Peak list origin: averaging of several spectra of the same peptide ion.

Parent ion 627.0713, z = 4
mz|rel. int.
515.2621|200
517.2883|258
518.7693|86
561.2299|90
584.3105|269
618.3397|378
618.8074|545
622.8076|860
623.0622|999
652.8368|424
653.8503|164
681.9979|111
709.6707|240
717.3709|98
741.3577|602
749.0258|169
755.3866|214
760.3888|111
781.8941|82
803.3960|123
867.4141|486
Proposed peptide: QRPVYGGWEQHLGLEHTATTPK
Confidence in the match: 0.60
Peak identities:
- 517.2883: y(5)
- 618.3397: y(6)
- 755.3866: y(7)
- 584.3105: y(11)²⁺
- 652.8368: y(12)²⁺
- 867.4141: y(8)-NH3
- 518.7693: y(10)-H2O²⁺
- 741.3577: b(7)-NH3
- 622.8076: precursor-NH3⁴⁺
- 623.0622: precursor-NH3⁴⁺ isotope

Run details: Origin (species): Zea mays. Fragmentation method: CID.